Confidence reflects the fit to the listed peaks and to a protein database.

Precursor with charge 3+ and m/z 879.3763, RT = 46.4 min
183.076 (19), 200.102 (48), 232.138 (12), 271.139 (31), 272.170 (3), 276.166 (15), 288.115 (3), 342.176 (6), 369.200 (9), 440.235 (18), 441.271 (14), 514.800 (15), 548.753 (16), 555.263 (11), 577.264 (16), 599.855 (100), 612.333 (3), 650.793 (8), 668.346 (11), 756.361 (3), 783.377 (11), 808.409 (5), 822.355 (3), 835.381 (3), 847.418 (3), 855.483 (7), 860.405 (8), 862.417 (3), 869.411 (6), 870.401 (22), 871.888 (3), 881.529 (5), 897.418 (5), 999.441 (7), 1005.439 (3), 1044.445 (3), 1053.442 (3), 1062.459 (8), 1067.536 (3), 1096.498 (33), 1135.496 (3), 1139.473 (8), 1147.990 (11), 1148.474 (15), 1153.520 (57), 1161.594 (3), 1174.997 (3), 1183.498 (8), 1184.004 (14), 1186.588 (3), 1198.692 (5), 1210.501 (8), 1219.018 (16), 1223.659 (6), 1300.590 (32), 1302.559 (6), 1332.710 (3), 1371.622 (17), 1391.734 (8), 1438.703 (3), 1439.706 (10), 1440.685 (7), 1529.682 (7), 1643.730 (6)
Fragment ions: {"y2": 232.14, "y3": 369.20, "y4": 440.24, "y5": 555.26, "y6": 668.35, "y7": 783.38, "y8": 870.40, "y9": 999.44, "y10": 1096.50, "y10^2+": 548.75, "y11": 1153.52, "y11^2+": 577.26, "y12": 1300.59, "y12^2+": 650.79, "y13": 1371.62, "y15": 1529.68, "y16": 1643.73, "y22^2+": 1147.99, "y23^2+": 1183.50, "y24^2+": 1219.02, "b2": 200.10, "b3": 271.14, "b4": 342.18, "y11-18": 1135.50, "y20-17^2+": 1053.44, "y22-17^2+": 1139.47, "y23-17^2+": 1175.00, "y24-17^2+": 1210.50, "b2-17": 183.08, "y23^2+ isotope": 1184.00}
Proposed sequence: AQAAGDNSYDNGTAFGPESDLDAHGR, probability 0.99
PTMs: none | Matched intensity: 62% | Cleavages seen: 17 of 25

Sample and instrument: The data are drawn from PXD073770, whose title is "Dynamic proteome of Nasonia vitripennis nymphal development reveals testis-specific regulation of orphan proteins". Taxon: Nasonia vitripennis. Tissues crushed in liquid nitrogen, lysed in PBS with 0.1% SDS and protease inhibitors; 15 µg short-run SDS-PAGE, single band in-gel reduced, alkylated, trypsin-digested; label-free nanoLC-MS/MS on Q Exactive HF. Digestion: trypsin. Recorded on Q Exactive HF.